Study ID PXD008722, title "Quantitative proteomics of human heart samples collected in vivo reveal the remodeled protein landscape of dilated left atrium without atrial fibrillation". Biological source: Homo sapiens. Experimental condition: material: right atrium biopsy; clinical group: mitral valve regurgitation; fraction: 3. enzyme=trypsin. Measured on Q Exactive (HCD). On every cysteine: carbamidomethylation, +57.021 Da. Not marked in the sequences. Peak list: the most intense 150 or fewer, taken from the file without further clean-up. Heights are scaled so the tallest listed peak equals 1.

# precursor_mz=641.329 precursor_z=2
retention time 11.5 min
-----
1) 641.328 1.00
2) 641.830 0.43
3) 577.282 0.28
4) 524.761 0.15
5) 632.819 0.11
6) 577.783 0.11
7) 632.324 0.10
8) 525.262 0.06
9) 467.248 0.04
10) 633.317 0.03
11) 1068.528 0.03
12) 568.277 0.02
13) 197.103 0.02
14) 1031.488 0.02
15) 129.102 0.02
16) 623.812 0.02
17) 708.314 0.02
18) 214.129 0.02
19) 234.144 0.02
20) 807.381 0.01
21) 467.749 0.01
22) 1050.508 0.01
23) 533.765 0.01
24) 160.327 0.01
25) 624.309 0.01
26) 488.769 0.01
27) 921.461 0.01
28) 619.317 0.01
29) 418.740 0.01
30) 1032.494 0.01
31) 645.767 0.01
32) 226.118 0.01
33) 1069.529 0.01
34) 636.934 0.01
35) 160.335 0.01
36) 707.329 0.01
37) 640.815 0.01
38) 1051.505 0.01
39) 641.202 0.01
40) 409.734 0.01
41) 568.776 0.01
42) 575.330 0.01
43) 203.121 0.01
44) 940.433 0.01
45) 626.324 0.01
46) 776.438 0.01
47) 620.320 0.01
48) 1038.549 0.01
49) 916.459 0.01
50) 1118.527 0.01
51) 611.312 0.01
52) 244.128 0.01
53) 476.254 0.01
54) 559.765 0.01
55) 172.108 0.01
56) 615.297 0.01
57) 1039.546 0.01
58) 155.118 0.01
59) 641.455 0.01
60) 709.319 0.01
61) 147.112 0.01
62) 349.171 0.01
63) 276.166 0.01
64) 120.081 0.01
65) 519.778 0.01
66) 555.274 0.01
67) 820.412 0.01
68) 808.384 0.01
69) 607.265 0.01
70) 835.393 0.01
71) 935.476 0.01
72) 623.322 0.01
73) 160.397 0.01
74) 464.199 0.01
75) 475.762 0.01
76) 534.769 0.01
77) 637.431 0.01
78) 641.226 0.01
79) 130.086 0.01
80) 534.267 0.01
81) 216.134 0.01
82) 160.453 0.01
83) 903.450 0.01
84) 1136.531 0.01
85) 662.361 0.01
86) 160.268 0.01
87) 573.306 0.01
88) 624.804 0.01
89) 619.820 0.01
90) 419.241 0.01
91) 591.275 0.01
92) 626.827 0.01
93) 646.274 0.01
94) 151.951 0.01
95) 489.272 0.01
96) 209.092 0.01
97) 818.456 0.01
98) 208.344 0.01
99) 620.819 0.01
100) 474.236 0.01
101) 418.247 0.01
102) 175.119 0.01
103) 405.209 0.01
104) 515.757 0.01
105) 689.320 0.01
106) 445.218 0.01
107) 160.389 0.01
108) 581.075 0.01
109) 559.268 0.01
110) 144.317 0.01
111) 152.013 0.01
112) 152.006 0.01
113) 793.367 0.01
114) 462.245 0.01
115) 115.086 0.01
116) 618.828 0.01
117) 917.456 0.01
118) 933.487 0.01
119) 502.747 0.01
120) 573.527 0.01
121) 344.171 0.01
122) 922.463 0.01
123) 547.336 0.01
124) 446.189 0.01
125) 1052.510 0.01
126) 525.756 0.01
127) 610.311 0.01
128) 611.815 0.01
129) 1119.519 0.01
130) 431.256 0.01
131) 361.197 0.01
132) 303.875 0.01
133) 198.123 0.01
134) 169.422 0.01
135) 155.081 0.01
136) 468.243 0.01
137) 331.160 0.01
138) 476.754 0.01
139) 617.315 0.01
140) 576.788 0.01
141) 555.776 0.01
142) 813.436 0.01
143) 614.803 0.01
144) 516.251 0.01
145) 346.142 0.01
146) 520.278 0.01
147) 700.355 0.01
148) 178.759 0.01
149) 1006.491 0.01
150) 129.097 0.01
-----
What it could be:
#1 GRFTISRDDSK (prob. 65%)
#2 GRFTLSRDDSK (prob. 30%)
Observed mass: 1280.643 Da
What each peak is under the best match:
120.081: imm F
129.102: y1-H2O
130.086: y1-NH3
147.112: y1
197.103: b2-NH3
214.129: b2
216.134: y2-H2O
234.144: y2
331.160: y3-H2O
344.171: b3-NH3
349.171: y3
361.197: b3
409.734: b7²⁺
445.218: b4-NH3
446.189: y4-H2O
462.245: b4
464.199: y4
467.248: b8²⁺
467.749: b8²⁺ isotope
515.757: b9-H2O²⁺
516.251: b9-NH3²⁺
524.761: b9²⁺
525.262: b9²⁺ isotope
547.336: a5
559.268: b10-H2O²⁺
559.765: b10-NH3²⁺
568.277: b10²⁺
568.776: b10²⁺ isotope
575.330: b5
632.324: prec-H2O²⁺
632.819: prec-NH3²⁺
633.317: prec-NH3²⁺ isotope
641.328: prec²⁺
641.830: prec²⁺ isotope
662.361: b6
689.320: y6-H2O
707.329: y6
818.456: b7
820.412: y7
903.450: y8-H2O
916.459: b8-NH3
917.456: b8-NH3 isotope
921.461: y8
922.463: y8 isotope
933.487: b8
1031.488: b9-NH3
1032.494: b9-NH3 isotope
1068.528: y9
1069.529: y9 isotope
1118.527: b10-NH3
Probable second peptide in the scan: VMDKVTSDETR (2+), giving y1 175.119, y2 276.166, b3 346.142, y3 405.209, b4 474.236, b5 573.306, y5 607.265, y6 708.314, y7 807.381, y8 935.476, y9 1050.508